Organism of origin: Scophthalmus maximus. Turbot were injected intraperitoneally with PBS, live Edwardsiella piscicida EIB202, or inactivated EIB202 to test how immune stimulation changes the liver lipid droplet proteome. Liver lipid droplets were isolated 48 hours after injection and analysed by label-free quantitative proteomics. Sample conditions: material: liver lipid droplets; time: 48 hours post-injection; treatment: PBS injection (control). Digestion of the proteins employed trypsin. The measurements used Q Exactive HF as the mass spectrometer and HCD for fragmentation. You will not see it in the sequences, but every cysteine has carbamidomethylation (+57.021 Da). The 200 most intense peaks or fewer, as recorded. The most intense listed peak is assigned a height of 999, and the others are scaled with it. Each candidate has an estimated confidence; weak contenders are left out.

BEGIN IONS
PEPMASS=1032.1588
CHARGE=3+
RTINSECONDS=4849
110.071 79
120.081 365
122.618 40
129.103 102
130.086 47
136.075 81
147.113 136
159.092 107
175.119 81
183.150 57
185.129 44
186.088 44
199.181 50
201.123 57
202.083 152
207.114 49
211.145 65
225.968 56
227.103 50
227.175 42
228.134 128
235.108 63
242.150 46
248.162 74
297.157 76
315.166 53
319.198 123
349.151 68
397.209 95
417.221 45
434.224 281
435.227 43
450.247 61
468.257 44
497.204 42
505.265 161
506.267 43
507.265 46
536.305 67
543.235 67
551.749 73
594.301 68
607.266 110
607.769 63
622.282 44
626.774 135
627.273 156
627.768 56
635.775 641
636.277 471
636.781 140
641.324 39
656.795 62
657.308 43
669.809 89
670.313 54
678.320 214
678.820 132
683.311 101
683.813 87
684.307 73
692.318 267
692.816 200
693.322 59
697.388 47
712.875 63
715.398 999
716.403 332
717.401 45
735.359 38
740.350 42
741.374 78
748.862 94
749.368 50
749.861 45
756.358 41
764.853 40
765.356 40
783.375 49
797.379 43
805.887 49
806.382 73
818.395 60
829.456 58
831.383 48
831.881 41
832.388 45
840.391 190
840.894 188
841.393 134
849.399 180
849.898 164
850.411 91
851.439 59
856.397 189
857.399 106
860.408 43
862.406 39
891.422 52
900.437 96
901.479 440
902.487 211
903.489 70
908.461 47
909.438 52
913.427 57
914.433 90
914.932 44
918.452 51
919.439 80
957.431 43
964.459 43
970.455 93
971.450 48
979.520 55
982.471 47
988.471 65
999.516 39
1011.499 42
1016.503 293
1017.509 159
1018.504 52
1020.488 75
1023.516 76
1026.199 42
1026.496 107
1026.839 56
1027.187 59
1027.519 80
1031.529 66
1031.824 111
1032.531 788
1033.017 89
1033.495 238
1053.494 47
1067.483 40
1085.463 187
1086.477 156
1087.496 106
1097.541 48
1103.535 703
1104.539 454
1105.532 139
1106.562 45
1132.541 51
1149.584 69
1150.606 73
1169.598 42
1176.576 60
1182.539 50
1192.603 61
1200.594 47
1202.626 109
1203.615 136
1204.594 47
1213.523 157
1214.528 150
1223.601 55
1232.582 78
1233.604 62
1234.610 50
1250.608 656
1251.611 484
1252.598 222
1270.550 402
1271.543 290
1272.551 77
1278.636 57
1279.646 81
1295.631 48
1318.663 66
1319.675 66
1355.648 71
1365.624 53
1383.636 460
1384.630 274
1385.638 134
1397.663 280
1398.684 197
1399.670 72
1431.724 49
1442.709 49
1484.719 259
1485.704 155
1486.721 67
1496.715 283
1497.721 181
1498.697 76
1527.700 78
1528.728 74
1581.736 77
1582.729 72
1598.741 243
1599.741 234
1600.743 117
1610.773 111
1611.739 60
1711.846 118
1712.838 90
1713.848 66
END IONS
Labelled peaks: immonium H 110.07; immonium F 120.08; y1-H2O 129.10; y1-NH3 130.09; y1 147.11; immonium W 159.09; internal PL-CO 183.15; b2 185.13; internal QG 186.09; internal LL-CO 199.18; internal NS 202.08; internal SF-CO 207.11; internal PL 211.15; internal LL 227.18; internal LN 228.13; internal SF 235.11; internal LQ 242.15; y2 248.16; internal LNS-H2O 297.16; internal LNS 315.17; y3 319.20; internal NSF 349.15; internal PLAD 397.21; y4 434.22; y4 iso1 435.23; b4 450.25; internal FFSD 497.20; y5 505.27; y5 iso1 506.27; b5 507.27; b11++ 543.24; b6 594.30; b12++ 607.27; b12++ iso1 607.77; b13-H2O++ 626.77; b13-NH3++ 627.27; b13-NH3++ iso1 627.77; b13++ 635.78; b13++ iso1 636.28; b13++ iso2 636.78; b14-H2O++ 683.31; b14-H2O++ iso1 683.81; b14++ 692.32; b14++ iso1 692.82; b14++ iso2 693.32; y7-H2O 697.39; y7 715.40; y7 iso1 716.40; y7 iso2 717.40; b15-NH3++ 740.35; b7 741.37; b15++ 748.86; b15++ iso1 749.37; b16-NH3++ 797.38; b16++ 805.89; b16++ iso1 806.38; b17-H2O++ 840.39; b17-H2O++ iso1 840.89; b17-H2O++ iso2 841.39; b17++ 849.40; b17++ iso1 849.90; b8 856.40; b8 iso1 857.40; y8 901.48; y8 iso1 902.49; y8 iso2 903.49; b9 913.43; b18-NH3++ 914.43; b18-NH3++ iso1 914.93; b10 970.46; b10 iso1 971.45; y9 1016.50; y9 iso1 1017.51; y9 iso2 1018.50; parent-NH3+++ 1026.50; parent-NH3+++ iso1 1026.84; b11 1085.46; y10 1103.54; y10 iso1 1104.54; b12 1213.52; b12 iso1 1214.53; y11-H2O 1232.58; y11 1250.61; y11 iso1 1251.61; b13 1270.55; b13 iso1 1271.54; b13 iso2 1272.55; b14-H2O 1365.62; b14 1383.64; b14 iso1 1384.63; b14 iso2 1385.64; y12 1397.66; y13 1484.72; b15 1496.72; b15 iso1 1497.72; y14-NH3 1581.74; y14-NH3 iso1 1582.73; y14 1598.74; y14 iso1 1599.74; y14 iso2 1600.74; b16 1610.77; y15 1711.85; y15 iso1 1712.84; y15 iso2 1713.85
Proposed peptides:
  ALQHGSFDGGDQGLLNSFFSDWPLADATK - almost certain, 99%
PTMs: none
Monoisotopic mass: 3093.4468 Da
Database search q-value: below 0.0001
Observed mass: 3093.455 Da
Order not fixed by the main ion series: A1-L2, Q3-H4, P23-L24